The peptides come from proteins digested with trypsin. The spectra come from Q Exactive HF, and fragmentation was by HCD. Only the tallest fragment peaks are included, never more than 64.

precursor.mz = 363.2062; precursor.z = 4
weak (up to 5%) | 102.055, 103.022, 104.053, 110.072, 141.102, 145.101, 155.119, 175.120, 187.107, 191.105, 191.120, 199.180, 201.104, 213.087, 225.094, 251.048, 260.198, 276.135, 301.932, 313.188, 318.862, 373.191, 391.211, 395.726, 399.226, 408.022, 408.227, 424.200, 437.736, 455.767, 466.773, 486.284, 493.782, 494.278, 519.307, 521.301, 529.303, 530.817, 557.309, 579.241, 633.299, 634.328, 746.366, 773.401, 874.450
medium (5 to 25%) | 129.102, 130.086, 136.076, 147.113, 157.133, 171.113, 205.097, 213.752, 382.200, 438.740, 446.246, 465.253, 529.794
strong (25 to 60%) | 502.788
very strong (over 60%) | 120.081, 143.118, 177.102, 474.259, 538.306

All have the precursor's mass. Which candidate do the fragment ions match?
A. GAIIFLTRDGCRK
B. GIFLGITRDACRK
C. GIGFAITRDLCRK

Choose C, GIGFAITRDLCRK. In terms of matched b and y ions, the counts are 2 for A, 2 for B and 7 for C.

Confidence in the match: 99%
Annotation: 538.306 [y9^2]; 143.118 [a2]; 177.102 [internal-GF-28]; 120.081 [imm(F)]; 502.788 [y8^2]; 205.097 [internal-GF]; 529.794 [y9-17^2]; 147.113 [y1]; 129.102 [y1-18]; 171.113 [b2]; 130.086 [y1-17]; 437.736 [y7-17^2]; 276.135 [internal-GFA]; 493.782 [y8-18^2]; 519.307 [y4]; 874.450 [y7-17]; 494.278 [y8-17^2]; 529.303 [y9-18^2]; 408.227 [y10^3]; 395.726 [y6^2]